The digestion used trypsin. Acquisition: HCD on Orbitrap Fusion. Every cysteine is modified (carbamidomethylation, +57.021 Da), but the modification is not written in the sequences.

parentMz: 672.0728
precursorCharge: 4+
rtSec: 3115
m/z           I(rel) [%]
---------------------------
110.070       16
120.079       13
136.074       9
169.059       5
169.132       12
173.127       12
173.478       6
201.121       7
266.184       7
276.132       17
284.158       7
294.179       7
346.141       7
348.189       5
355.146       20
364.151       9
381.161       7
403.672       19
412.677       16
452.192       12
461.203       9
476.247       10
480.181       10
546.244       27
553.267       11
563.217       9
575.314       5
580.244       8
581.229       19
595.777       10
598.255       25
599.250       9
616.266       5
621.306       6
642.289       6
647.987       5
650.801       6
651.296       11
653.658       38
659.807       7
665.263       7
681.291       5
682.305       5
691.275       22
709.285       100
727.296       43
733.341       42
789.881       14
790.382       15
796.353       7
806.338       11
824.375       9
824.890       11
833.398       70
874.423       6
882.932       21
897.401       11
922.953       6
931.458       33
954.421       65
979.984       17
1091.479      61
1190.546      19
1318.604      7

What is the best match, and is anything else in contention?
EGSSHTQPPVSLFQVHGTNEYNTR
Estimated confidence: high

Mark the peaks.
* 110.070 = immonium H
* 120.079 = immonium F
* 136.074 = immonium Y
* 169.059 = b2-18
* 173.127 = int. SL-28
* 201.121 = int. SL
* 276.132 = int. FQ
* 284.158 = int. PVS
* 294.179 = int. PPV
* 348.189 = int. SLF
* 355.146 = b7-18^2
* 364.151 = b7^2
* 403.672 = b8-18^2
* 412.677 = b8^2
* 461.203 = b9^2
* 476.247 = int. SLFQ
* 480.181 = b5-18
* 546.244 = y9^2
* 553.267 = y4
* 581.229 = b6-18
* 595.777 = y10^2
* 621.306 = y16^3
* 650.801 = y11-18^2
* 651.296 = y11-17^2
* 653.658 = y17^3
* 659.807 = y11^2
* 682.305 = y5
* 709.285 = b7-18
* 727.296 = b7
* 733.341 = y12^2
* 789.881 = y13^2
* 790.382 = y13^2 M+1
* 796.353 = y6
* 806.338 = b8-18
* 824.890 = y14-17^2
* 833.398 = y14^2
* 874.423 = y15-17^2
* 882.932 = y15^2
* 897.401 = y7
* 922.953 = y16-17^2
* 931.458 = y16^2
* 954.421 = y8
* 979.984 = y17^2
* 1091.479 = y9
* 1190.546 = y10
* 1318.604 = y11

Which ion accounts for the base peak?
m/z 709.285, ion b7-18, the first 7 residues (EGSSHTQ), charge 1+ after loss of water.

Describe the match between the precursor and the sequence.
The calculated m/z equals 672.0718; accordingly, the error equals +1.6 ppm.

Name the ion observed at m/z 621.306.
m/z 621.306 is assigned as y16^3, that is, the last 16 residues (PVSLFQVHGTNEYNTR), charge 3+.